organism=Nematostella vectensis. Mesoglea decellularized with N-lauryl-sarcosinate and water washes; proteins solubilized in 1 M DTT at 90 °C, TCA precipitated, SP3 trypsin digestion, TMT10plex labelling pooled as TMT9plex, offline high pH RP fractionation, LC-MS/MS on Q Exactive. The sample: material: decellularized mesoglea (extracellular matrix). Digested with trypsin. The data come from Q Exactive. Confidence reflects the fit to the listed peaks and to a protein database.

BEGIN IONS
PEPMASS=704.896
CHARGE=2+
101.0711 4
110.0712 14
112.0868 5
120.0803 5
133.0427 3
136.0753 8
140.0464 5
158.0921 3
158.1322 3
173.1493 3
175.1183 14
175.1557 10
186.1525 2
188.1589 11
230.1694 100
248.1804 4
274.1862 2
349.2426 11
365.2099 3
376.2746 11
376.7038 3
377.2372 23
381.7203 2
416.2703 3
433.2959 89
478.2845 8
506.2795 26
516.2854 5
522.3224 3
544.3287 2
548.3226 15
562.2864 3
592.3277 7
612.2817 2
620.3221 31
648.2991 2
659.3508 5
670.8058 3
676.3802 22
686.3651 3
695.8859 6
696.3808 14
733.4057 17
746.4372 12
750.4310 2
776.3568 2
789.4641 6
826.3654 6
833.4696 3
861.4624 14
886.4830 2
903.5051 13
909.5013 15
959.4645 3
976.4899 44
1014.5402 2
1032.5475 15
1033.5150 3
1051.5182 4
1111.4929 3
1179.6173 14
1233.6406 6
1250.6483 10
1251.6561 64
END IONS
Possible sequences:
- [+229.1629]-FENIQDGK[+229.1629] - 99%
Modifications: a TMT 6/10/11-plex tag on the N-terminus and a TMT 6/10/11-plex tag on K8
Monoisotopic mass: 1407.7764 Da
Explained intensity: 66%
Source protein: Metalloendopeptidase (NEMVEDRAFT_v1g124608, A7SNB7)
Residues: 89-96
Taxon: Nematostella vectensis
Stretches of unproven order: none
Annotation: 376.2746 y1 +K[+229.1629], 433.2959 y2 +G, 548.3226 y3 +D, 676.3802 y4 +Q, 789.4641 y5 +I, 903.5051 y6 +N, 1032.5475 y7 +E, 377.2372 b1 +[+229.1629]-F, 506.2795 b2 +E, 620.3221 b3 +N, 733.4057 b4 +I, 861.4624 b5 +Q, 976.4899 b6 +D, 1033.5150 b7 +G, 416.2703 y2-17, 659.3508 y4-17, 886.4830 y6-17, 1014.5402 y7-18, 959.4645 b6-17, 349.2426 a1, 478.2845 a2, 592.3277 a3, 833.4696 a5, 695.8859 parent-18(2+), 696.3808 parent-17(2+), 101.0711 immonium Q, 120.0803 immonium F, 230.1694 tag ion